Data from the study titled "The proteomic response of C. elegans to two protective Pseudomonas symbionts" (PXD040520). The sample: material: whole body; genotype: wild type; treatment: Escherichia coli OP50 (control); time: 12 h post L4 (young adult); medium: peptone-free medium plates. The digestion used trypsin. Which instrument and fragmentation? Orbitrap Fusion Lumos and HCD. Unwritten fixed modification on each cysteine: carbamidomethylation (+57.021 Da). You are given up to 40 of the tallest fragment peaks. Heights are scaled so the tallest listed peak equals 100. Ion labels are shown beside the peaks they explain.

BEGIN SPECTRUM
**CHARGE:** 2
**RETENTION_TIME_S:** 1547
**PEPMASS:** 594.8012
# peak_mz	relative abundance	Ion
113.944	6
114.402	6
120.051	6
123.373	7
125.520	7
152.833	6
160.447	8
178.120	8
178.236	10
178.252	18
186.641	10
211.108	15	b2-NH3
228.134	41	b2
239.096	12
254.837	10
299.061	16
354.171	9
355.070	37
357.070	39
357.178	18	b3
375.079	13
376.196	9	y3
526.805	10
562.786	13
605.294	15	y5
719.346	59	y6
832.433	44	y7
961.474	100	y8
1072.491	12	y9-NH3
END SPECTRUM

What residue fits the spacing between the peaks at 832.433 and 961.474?
Gap: 129.041 | Match: glutamate (E) | Residue mass: 129.043

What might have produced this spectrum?
VQEINTQSNR - 0.99

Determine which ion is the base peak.
At m/z 961.474 the ion is y8, which denotes the last 8 residues (EINTQSNR), charge 1+.

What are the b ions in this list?
b2 and b3.